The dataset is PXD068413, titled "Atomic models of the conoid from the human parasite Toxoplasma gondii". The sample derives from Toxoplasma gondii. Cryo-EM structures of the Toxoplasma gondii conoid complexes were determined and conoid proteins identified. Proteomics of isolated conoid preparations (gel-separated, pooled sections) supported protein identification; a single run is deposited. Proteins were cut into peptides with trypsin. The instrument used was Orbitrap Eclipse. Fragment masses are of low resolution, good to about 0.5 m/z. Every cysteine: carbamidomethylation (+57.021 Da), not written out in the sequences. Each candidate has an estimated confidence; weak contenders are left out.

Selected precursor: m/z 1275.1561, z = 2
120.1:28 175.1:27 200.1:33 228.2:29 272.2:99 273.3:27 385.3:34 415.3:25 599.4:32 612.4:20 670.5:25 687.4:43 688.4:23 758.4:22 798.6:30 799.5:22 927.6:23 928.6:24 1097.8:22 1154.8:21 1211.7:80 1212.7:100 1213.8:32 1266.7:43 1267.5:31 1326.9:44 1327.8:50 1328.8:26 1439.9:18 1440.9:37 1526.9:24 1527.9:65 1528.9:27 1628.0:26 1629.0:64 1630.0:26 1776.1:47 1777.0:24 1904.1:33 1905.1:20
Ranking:
1. QVFGSQGAFTSLDGGGIEQATLLPR 0.99
Formula: C112H177N31O37
Calculated mass: 2548.2922 Da
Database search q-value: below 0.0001
Protein: Uncharacterized protein (TGME49_272000, S8GJ76)
Position in protein: 1199-1223
Species: Toxoplasma gondii
Precursor neutral mass: 2548.298 Da
Annotation: 120.1 -> imm(F), 175.1 -> y1, 200.1 -> a2, 228.2 -> b2, 272.2 -> y2, 385.3 -> y3, 415.3 -> b4-NH3, 599.4 -> y5, 670.5 -> y6, 687.4 -> b7-NH3, 688.4 -> b7-NH3 13C, 758.4 -> b8-NH3, 798.6 -> y7, 927.6 -> y8, 1097.8 -> y10, 1154.8 -> y11, 1211.7 -> y12, 1326.9 -> y13, 1439.9 -> y14, 1526.9 -> y15, 1628.0 -> y16